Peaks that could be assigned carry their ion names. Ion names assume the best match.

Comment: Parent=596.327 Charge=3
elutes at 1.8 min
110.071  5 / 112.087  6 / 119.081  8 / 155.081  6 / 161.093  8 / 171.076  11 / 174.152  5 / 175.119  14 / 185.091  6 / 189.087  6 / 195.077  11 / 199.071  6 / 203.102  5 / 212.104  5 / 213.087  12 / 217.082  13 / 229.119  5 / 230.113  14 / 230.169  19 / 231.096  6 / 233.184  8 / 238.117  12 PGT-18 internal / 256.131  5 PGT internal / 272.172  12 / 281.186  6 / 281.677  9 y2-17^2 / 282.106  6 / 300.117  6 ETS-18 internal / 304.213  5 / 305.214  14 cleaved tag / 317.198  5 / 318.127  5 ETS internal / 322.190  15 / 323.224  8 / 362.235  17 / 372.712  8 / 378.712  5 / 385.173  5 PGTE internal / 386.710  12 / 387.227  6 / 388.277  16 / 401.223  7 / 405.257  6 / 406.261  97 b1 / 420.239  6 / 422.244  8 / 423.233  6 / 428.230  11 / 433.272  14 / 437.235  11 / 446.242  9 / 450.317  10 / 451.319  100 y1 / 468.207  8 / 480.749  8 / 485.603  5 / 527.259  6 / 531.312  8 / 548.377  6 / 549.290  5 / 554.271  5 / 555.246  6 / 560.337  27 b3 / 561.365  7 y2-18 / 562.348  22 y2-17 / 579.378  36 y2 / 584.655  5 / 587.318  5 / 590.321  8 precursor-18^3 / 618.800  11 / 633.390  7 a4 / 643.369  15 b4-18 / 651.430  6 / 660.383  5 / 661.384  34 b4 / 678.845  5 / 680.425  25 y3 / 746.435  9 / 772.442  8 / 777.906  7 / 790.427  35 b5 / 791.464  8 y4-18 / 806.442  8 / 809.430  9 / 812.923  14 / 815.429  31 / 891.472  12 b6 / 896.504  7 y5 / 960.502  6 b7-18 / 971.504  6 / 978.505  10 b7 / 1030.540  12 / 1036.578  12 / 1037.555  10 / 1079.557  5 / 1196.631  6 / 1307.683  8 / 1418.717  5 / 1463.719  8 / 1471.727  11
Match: (tmtpro)-TPGTETSETQK(tmtpro)
Probability correct: 99%
Share of listed intensity explained: 44% | Backbone bonds with an ion: 9 of 10 | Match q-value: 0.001 | Species: Homo sapiens | Measured neutral mass: 1785.959 Da | Order not fixed by the main ion series: P2-G3

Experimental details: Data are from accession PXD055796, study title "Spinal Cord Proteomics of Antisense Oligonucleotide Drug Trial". Sample origin: Homo sapiens. Digestion was done with trypsin. How were the spectra acquired? On Orbitrap Astral, using HCD.